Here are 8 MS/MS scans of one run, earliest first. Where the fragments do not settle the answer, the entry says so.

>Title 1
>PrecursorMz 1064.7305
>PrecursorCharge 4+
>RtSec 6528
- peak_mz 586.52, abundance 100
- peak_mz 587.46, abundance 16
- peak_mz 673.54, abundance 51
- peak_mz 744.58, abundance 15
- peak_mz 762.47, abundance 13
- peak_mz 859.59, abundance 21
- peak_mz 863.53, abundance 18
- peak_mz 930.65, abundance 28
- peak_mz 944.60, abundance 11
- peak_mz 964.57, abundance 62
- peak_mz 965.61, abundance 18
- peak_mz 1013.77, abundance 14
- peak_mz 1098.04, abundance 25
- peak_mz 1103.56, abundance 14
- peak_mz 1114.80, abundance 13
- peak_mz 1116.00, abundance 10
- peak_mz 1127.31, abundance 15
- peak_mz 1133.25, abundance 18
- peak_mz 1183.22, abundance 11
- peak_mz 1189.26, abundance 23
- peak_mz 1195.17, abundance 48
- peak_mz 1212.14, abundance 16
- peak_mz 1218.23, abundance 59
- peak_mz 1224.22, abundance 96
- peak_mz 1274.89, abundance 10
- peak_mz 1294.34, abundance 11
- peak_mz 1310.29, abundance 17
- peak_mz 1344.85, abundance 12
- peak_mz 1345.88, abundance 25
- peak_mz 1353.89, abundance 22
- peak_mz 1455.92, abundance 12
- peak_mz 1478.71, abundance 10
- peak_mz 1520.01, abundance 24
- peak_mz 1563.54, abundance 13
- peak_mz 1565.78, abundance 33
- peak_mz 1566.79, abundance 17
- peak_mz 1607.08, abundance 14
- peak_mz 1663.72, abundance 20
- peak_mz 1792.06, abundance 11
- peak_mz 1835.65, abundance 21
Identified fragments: 586.52 [y_3 +PIK(tmt)], 673.54 [y_4 +S], 744.58 [y_5 +A], 859.59 [y_6 +D], 930.65 [y_7 +A], 1345.88 [y_11], 1098.04 [y_29+++], 762.47 [b_5], 863.53 [b_6 +T], 964.57 [b_7 +T], 1478.71 [b_12], 1565.78 [b_13 +S], 1114.80 [b_19++], 1183.22 [b_20++ +H], 1455.92 [b_25++], 1520.01 [b_26++ +Q], 1563.54 [b_27++ +S], 1607.08 [b_28++ +S], 1792.06 [b_32++], 1835.65 [b_33++ +S], 587.46 [y_3 isotope], 965.61 [b_7 isotope], 1566.79 [b_13 isotope]
Ranking:
1) (tmt)-C(cam)GSEVTTPENSSSPGMMDMHDDNSNQSSIADASPIK(tmt) at M+1 (30%)
2) (tmt)-C(cam)GSEVTTPENSSSPGMMDMHDDNSN(deam)QSSIADASPIK(tmt) (30%)
3) (tmt)-C(cam)GSEVTTPENSSSPGMMDMHDDN(deam)SNQSSIADASPIK(tmt) (20%)
4) (tmt)-C(cam)GSEVTTPENSSSPGMMDMHDDNSNQ(deam)SSIADASPIK(tmt) (5%)
The 1 Da shift has two readings: isotope or deamidation.
From protein: B-cell CLL/lymphoma 7 protein family member A (BCL7A, Q4VC05)
Observed mass: 4254.893 Da (M+1 peak)

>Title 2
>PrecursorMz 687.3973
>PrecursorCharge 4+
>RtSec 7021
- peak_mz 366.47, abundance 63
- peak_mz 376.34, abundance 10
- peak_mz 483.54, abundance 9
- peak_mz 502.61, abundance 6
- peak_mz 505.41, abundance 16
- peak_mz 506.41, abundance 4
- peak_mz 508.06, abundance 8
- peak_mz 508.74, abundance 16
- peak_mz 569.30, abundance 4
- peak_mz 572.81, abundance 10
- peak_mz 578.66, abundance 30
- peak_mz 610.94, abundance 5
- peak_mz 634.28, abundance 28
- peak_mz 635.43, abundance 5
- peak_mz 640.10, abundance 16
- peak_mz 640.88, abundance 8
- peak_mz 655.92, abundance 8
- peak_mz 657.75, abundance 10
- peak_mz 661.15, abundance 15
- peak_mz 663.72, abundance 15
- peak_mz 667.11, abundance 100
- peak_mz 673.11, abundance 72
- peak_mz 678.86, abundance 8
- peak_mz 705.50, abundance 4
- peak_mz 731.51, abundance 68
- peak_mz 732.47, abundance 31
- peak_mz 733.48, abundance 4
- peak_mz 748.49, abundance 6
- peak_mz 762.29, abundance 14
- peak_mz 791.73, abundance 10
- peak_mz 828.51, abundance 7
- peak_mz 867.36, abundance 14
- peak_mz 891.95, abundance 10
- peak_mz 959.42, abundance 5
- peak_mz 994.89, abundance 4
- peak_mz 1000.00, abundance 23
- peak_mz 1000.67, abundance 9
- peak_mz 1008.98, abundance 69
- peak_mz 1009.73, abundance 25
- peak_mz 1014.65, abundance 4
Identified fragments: 376.34 [y_1 +K(tmt)], 505.41 [y_2 +E], 634.28 [y_3 +E], 731.51 [y_4 +P], 366.47 [y_4++], 1014.65 [y_7 +PSV], 508.06 [y_7++], 791.73 [y_10++ +K(tmt)PL], 891.95 [y_12++ +SL], 678.86 [y_14+++ +N(deam)H], 828.51 [b_6], 483.54 [b_7++ +H], 762.29 [b_10++ +SLK(tmt)], 508.74 [b_10+++], 867.36 [b_12++ +PL], 578.66 [b_12+++], 610.94 [b_13+++ +P], 959.42 [b_14++ +S], 640.10 [b_14+++], 1008.98 [b_15++ +V], 673.11 [b_15+++], 506.41 [y_2 isotope], 635.43 [y_3 isotope], 732.47 [y_4 isotope]
Ranking:
1) (tmt)-DPLSAN(deam)HSLK(tmt)PLPSVPEEK(tmt) (90%)
Molecular formula: C115[13C]12H207N26[15N]3O37
From protein: Serine/threonine-protein kinase PAK 2 (PAK2, Q13177)
Observed mass: 2745.560 Da

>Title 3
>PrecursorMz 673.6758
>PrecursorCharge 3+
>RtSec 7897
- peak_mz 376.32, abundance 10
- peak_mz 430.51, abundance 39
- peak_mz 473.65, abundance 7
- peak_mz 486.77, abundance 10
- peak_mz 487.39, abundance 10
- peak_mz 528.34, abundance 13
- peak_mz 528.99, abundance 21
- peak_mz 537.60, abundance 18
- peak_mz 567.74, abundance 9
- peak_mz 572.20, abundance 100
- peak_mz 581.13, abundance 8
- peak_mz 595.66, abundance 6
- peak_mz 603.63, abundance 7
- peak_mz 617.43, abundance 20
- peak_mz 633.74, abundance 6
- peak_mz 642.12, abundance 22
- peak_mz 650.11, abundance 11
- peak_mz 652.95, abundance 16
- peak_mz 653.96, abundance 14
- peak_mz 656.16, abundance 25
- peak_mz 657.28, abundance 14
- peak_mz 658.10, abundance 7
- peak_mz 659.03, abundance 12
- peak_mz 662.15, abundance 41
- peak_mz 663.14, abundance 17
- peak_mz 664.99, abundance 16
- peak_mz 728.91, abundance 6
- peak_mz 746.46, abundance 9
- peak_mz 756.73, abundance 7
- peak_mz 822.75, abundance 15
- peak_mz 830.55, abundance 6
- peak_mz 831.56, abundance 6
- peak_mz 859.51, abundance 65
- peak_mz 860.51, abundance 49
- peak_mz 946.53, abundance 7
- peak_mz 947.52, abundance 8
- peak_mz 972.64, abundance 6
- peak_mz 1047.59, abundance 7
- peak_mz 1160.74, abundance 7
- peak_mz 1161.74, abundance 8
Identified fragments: none
Ranking: unidentified
Observed mass: 2018.006 Da

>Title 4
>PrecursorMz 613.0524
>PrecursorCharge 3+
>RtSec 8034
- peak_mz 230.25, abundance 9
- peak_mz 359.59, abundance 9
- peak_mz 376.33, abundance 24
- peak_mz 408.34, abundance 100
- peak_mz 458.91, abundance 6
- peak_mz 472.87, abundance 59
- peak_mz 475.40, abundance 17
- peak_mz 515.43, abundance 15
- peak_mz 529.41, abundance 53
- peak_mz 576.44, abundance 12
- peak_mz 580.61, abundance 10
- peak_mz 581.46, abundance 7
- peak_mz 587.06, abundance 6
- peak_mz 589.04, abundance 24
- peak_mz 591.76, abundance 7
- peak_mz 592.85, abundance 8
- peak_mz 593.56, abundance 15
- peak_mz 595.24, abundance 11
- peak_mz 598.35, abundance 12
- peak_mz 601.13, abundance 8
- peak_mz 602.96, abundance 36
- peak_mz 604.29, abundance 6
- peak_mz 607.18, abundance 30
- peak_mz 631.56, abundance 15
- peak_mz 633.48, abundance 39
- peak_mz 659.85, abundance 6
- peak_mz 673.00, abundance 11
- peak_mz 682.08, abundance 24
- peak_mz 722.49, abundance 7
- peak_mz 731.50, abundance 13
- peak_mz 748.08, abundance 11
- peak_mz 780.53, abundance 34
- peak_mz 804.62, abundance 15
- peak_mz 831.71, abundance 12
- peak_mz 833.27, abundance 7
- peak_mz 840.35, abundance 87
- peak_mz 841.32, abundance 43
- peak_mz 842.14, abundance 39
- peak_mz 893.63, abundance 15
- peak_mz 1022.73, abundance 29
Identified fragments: 376.33 [y_1 +K(tmt)], 475.40 [y_2 +V], 576.44 [y_3 +T], 633.48 [y_4 +G], 780.53 [y_5 +F], 893.63 [y_6 +L], 1022.73 [y_7 +E], 748.08 [y_9++ +K(tmt)D], 408.34 [b_3++ +(tmt)-IK(tmt)D], 472.87 [b_4++ +E], 529.41 [b_5++ +L], 602.96 [b_6++ +F], 631.56 [b_7++ +G], 682.08 [b_8++ +T], 731.50 [b_9++ +V], 673.00 [b_8-H2O++], 722.49 [b_9-H2O++], 607.18 [precursor-H2O+++]
Ranking:
1) (tmt)-IK(tmt)DELFGTVK(tmt) (99%)
Molecular formula: C77[13C]12H148N15[15N]3O22
From protein: Twinfilin-2 (TWF2, Q6IBS0)
Observed mass: 1836.135 Da
Specificity: one end was not made by the enzyme

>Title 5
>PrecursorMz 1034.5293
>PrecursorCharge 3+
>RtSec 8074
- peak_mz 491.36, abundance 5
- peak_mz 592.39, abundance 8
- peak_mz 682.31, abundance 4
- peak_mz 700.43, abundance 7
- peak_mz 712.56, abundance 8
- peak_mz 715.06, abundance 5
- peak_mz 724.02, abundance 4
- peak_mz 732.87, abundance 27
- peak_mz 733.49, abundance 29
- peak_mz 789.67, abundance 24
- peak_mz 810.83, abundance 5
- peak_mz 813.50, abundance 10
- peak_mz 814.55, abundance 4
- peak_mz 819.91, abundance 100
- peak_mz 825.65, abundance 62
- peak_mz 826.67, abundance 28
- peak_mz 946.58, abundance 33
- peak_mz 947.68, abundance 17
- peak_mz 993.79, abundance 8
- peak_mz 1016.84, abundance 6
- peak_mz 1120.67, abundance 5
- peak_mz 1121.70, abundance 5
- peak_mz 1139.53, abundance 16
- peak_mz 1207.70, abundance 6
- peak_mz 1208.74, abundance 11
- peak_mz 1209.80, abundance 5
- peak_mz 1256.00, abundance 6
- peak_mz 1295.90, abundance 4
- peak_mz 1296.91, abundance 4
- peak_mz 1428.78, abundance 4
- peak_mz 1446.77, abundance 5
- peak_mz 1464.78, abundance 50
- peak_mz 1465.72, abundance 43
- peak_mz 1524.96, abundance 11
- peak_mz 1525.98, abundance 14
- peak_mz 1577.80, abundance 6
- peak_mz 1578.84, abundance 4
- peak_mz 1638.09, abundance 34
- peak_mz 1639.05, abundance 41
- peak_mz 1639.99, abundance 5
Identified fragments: 491.36 [y_4], 592.39 [y_5 +T], 946.58 [y_8 +PQE], 1120.67 [y_10 +SS], 1207.70 [y_11 +S], 1464.78 [y_13 +PC(cam)], 732.87 [y_13++], 1577.80 [y_14 +L], 789.67 [y_14++], 712.56 [b_4], 825.65 [b_5 +L], 993.79 [b_7 +PA], 1208.74 [b_9 +SQ], 1295.90 [b_10 +S], 1524.96 [b_12 +TQ], 1638.09 [b_13 +L], 819.91 [b_13++], 1256.00 [b_21++], 1446.77 [y_13-H2O], 724.02 [y_13-H2O++], 826.67 [b_5 isotope], 1209.80 [b_9 isotope], 1465.72 [y_13 isotope], 1578.84 [y_14 isotope], 1639.05 [b_13 isotope]
Ranking:
1) (tmt)-LQQLLPASQSTQLPC(cam)SSSPQETTQSR (90%)
Molecular formula: C126[13C]4H218N37[15N]O47S
From protein: BCL-6 corepressor (BCOR, Q6W2J9)
Observed mass: 3100.566 Da

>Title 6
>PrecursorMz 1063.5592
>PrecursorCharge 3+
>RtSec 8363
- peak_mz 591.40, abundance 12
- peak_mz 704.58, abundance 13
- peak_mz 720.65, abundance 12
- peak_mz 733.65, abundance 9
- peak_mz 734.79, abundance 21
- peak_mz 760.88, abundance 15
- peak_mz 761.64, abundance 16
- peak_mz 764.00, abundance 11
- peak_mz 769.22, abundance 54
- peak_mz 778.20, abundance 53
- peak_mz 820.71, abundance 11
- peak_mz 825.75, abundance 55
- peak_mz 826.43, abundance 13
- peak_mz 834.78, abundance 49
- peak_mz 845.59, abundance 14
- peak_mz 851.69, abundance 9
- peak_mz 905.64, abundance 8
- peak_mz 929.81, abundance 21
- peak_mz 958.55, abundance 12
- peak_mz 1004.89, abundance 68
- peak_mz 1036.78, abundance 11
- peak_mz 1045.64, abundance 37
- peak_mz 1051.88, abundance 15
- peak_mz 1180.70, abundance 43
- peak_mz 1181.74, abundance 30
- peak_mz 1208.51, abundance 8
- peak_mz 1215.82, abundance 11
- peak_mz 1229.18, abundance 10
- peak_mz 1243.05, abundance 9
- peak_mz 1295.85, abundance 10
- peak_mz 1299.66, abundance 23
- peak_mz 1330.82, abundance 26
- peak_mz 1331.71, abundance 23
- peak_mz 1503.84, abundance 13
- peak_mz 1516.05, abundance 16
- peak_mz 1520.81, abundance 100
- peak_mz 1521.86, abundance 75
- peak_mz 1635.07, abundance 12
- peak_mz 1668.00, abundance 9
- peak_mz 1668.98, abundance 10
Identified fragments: 591.40 [y_3 +SQK(tmt)], 704.58 [y_4 +I], 851.69 [y_5 +F], 1180.70 [y_9], 1295.85 [y_10 +D], 1520.81 [y_12 +PQ], 929.81 [y_15++ +HSL], 845.59 [b_6], 958.55 [b_7 +L], 1215.82 [b_10 +TGV], 1330.82 [b_11 +D], 734.79 [b_12++ +H], 778.20 [b_13++ +S], 1668.00 [b_14 +L], 834.78 [b_14++], 1004.89 [b_17++ +PQD], 1243.05 [b_22++], 905.64 [y_6-NH3], 1503.84 [y_12-NH3], 769.22 [b_13-H2O++], 825.75 [b_14-H2O++], 1036.78 [y_7 or y_17++], 1181.74 [y_9 isotope], 1331.71 [b_11 isotope], 1521.86 [y_12 isotope], 1668.98 [b_14 isotope]
Ranking:
1) (tmt)-TSENLALTGVDHSLPQDGSNAFISQK(tmt) at M+1 (35%)
2) (tmt)-TSENLALTGVDHSLPQ(deam)DGSNAFISQK(tmt) (20%)
The 1 Da shift has two readings: isotope or deamidation.
Observed mass: 3187.656 Da (M+1 peak)

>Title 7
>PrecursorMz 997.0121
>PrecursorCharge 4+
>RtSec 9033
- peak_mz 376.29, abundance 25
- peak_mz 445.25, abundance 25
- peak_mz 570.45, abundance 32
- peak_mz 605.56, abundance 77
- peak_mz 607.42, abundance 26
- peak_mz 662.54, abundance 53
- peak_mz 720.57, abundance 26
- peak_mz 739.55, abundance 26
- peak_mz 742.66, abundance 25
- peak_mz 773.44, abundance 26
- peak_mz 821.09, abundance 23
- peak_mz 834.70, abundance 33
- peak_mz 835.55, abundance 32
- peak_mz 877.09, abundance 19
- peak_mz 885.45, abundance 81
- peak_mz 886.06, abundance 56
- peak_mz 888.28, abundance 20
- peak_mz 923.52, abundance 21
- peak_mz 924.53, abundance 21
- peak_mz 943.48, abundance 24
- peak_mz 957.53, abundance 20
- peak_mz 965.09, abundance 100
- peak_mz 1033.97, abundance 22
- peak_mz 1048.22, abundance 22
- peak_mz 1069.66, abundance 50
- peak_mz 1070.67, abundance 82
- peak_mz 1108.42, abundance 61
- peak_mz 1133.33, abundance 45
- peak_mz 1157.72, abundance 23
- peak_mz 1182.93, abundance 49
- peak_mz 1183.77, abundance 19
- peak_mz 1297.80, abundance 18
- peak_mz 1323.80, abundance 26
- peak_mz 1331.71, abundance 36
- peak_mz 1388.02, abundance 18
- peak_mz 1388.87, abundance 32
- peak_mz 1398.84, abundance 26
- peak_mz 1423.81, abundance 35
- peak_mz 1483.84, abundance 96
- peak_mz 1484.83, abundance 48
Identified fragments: none
Ranking: no confident match
Observed mass: 3984.019 Da

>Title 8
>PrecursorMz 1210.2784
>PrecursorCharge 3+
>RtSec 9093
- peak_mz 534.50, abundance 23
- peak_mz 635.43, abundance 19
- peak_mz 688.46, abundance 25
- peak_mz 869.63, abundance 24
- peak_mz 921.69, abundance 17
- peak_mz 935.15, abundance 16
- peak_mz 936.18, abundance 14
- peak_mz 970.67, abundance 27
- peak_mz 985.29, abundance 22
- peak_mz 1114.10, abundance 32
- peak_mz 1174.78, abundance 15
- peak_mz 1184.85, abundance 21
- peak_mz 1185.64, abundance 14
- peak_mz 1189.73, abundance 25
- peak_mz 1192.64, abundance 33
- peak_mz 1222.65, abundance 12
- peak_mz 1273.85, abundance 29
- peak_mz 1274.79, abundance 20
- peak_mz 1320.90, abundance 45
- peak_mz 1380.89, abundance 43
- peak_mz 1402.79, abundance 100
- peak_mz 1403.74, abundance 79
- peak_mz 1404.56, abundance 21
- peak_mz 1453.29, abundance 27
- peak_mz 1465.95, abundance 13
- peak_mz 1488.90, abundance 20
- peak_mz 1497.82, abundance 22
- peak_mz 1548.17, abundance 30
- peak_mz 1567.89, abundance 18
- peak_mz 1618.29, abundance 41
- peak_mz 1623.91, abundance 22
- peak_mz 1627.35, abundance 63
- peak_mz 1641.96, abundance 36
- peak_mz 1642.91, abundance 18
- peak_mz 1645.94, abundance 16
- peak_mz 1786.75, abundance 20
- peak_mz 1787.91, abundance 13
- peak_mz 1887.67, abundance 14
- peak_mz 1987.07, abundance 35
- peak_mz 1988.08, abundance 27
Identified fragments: 534.50 [y_3 +GTK(tmt)], 635.43 [y_4 +T], 869.63 [y_6 +YA], 970.67 [y_7 +T], 1184.85 [y_9 +TL], 1641.96 [y_14], 921.69 [y_16++ +TV], 1273.85 [b_9], 1402.79 [b_10 +E], 1987.07 [b_16], 1222.65 [b_21++], 1548.17 [b_27++], 688.46 [y_5-H2O], 1623.91 [y_14-H2O], 985.29 [b_16-H2O++], 1320.90 [b_23-H2O++], 1274.79 [b_9 isotope], 1403.74 [b_10 isotope], 1642.91 [y_14 isotope], 1988.08 [b_16 isotope]
Ranking:
1) (tmt)-VIETTEQDQEPSEATVGN(deam)GEVTLTYATGTK(tmt) at M+1 (90%)
Molecular formula: C149[13C]8H253N35[15N]2O60
From protein: Nuclear factor NF-kappa-B p105 subunit (NFKB1, P19838)
Observed mass: 3627.813 Da (M+1 peak)

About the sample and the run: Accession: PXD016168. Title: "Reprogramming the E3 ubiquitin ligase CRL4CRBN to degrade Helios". The analysed material came from Homo sapiens. The sample: run type: fraction series; strain: Jurkat; material: cells; health: T-cell acute lymphoblastic leukemia cell line; time: 4 hours; tmt channels: vehicle (DMSO) x3, ALV1 1 µM, ALV2 1 µM; fraction: 20. For digestion, trypsin was used. Instrument = Orbitrap Fusion Lumos; fragmentation = CID. Fragment tolerance: 0.5 m/z.